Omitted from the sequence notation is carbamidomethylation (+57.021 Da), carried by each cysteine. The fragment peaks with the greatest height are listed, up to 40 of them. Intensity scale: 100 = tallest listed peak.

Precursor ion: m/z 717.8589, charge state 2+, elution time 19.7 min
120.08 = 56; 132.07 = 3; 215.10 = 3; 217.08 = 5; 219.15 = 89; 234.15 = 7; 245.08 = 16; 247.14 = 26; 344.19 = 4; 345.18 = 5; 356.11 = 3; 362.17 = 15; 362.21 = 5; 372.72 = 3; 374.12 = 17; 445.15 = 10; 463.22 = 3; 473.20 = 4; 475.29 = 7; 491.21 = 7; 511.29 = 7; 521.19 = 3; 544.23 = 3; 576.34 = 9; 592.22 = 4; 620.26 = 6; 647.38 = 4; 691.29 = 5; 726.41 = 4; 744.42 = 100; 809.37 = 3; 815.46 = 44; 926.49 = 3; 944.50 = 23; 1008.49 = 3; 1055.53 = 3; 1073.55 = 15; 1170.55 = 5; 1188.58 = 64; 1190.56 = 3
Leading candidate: FVDEEAPATIQSK
Probability: 0.99
Mods: none | Molecular formula: C63H99N15O23 | Intensity explained: 93% | Precursor neutral mass: 1433.703 Da | Order not shown by the fragments: F1-V2, P7-A8, I10-Q11, S12-K13
Fragment matches:
immonium F: 120.08
internal VD: 215.10
internal DE-28: 217.08
a2: 219.15
y2: 234.15
internal DE: 245.08
b2: 247.14
y3-18: 344.19
y3-17: 345.18
internal DEE-18: 356.11
b3: 362.17
y7^2: 372.72
internal DEE: 374.12
internal DEEA: 445.15
a4: 463.22
y4: 475.29
b4: 491.21
internal PATIQ: 511.29
y5: 576.34
b5: 620.26
b6: 691.29
y7-18: 726.41
y7: 744.42
y8: 815.46
y9-18: 926.49
y9: 944.50
y10-18: 1055.53
y10: 1073.55
y11: 1188.58

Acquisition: Sample source (organism): Scophthalmus maximus. The sample: material: liver lipid droplets; time: 48 hours post-injection; treatment: PBS injection (control). Digestion was done with trypsin. Setup: Q Exactive HF, HCD.